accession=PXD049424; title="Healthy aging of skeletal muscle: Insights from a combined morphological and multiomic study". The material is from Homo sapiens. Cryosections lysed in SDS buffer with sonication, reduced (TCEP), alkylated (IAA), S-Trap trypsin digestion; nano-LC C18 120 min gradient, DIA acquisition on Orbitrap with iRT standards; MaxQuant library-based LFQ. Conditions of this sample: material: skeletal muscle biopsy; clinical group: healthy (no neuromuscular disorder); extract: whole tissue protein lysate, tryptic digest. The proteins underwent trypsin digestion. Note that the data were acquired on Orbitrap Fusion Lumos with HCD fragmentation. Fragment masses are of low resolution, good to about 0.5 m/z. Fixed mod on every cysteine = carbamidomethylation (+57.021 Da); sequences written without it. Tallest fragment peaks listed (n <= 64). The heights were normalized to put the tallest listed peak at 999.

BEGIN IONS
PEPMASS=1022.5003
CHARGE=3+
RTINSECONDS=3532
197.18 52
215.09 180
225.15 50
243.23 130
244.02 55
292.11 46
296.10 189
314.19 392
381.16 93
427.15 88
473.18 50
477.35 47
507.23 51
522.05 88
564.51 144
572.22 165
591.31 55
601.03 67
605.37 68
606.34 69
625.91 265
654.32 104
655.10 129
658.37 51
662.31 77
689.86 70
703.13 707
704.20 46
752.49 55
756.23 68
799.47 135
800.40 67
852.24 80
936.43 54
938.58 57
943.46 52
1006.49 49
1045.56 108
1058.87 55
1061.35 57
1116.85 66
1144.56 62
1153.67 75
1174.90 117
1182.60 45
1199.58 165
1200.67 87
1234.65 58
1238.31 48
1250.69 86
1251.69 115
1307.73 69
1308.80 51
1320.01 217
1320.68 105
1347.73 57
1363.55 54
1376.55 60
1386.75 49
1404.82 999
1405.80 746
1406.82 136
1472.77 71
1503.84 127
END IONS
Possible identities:
1) EIAIYQDDLEGDAQVPGPPTGVHASEISR picked at isotope +1, weak, 60%
2) EIAIYQDDLEGDAQ(+0.98)VPGPPTGVHASEISR, very weak, 15%
3) EIAIYQ(+0.98)DDLEGDAQVPGPPTGVHASEISR, very weak, 10%
Protein match: Myomesin-2 (MYOM2, P54296)
Observed mass: 3064.479 Da (M+1 peak)
Fragment matches (top candidate): 591.31 -> y_5, 662.31 -> y_6, 799.47 -> y_7, 1153.67 -> y_11, 1250.69 -> y_12, 1307.73 -> y_13, 654.32 -> y_13++, 1404.82 -> y_14, 703.13 -> y_14++, 1503.84 -> y_15, 752.49 -> y_15++, 852.24 -> y_17++, 1116.85 -> y_22++, 1238.31 -> y_24++, 1320.01 -> y_25++, 243.23 -> b_2, 314.19 -> b_3, 1386.75 -> y_14-H2O, 225.15 -> b_2-H2O, 215.09 -> a_2, 625.91 -> y_12++ or y_19+++, 800.40 -> y_7 isotope, 1308.80 -> y_13 isotope, 1405.80 -> y_14 isotope